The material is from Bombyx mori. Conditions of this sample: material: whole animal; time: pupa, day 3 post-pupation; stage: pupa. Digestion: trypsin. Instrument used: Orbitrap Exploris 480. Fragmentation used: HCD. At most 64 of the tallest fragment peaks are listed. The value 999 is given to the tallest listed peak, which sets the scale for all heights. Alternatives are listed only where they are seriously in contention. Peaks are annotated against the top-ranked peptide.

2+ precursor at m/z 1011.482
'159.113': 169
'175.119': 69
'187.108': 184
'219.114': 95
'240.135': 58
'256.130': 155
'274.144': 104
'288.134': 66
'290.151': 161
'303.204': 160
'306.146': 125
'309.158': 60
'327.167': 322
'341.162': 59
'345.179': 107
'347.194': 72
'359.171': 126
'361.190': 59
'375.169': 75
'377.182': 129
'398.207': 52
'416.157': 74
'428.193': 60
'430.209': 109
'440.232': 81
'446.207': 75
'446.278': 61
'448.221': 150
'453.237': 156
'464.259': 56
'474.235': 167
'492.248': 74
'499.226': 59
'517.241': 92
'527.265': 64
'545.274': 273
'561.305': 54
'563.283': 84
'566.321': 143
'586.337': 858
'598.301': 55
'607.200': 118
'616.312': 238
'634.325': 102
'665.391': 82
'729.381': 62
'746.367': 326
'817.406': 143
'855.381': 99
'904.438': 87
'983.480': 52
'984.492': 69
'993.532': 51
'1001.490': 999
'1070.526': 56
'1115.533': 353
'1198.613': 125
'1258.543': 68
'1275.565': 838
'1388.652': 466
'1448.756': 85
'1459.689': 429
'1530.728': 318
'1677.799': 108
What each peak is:
a2 159.113
b2 187.108
int AF 219.114
b3-H2O 256.130
b3 274.144
int SAF-H2O 288.134
int AFA 290.151
y3 303.204
int SAF 306.146
b4-H2O 327.167
int PWG 341.162
b4 345.179
int AFAA 361.190
int SAFA 377.182
int PWGV 440.232
b5-H2O 474.235
b5 492.248
b6-H2O 545.274
b6 563.283
y5 586.337
b7-H2O 616.312
b7 634.325
y6 746.367
y7 817.406
y8 904.438
y9-H2O 983.480
y9 1001.490
y10 1115.533
y11-NH3 1258.543
y11 1275.565
y12 1388.652
y13 1459.689
y14 1530.728
y15 1677.799
Peptide: SVSAFAAIC[+57.0215]NPSAC[+57.0215]PWGVK
Confidence: 99%
Modifications: carbamidomethylation on C9 and carbamidomethylation on C14; Molecular formula: C89H136N24O26S2; Explained intensity: 76%; Backbone bonds with an ion: 14 of 18; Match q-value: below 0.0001; Species: Bombyx mori; Observed mass: 2020.949 Da